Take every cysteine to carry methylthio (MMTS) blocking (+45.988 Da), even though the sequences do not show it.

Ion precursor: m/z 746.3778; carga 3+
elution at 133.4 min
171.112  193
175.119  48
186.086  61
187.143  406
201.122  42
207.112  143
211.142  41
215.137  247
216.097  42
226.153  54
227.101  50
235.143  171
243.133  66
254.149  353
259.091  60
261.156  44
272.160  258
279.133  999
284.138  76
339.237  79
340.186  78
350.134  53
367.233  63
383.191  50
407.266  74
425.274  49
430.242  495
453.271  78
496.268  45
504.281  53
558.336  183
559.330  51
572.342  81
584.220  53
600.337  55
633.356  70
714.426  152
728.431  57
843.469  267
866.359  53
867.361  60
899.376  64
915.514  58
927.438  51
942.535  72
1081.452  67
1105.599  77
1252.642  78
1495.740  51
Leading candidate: GLTLEEVNEM(ox)YVEGVKPWK (confidence 0.99)
Formula: C101H157N23O32S
Precursor mass error: +1.3 ppm
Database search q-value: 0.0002
Protein match: High-affinity glucose transporter HXT2 (HXT2, P23585)
Protein positions: 509-527
Neutral mass: 2236.112 Da
Annotated peaks:
171.112 → b2
187.143 → int LT-28
207.112 → y3-17(2+)
215.137 → int LT
226.153 → int KP
243.133 → int LE
254.149 → b3-18
259.091 → int EE
272.160 → b3
284.138 → int PW
367.233 → b4-18
430.242 → y3
496.268 → b5-18
558.336 → y4
714.426 → y6
843.469 → y7
942.535 → y8
1105.599 → y9
1252.642 → y10

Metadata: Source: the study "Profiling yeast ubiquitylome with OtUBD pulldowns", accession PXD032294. Taxonomy: Saccharomyces cerevisiae. Recorded for this sample: material: whole cell lysate, affinity pulldown eluate; medium: YPD; time: mid-exponential phase. The peptides result from digestion with trypsin. The instrument used was Q Exactive.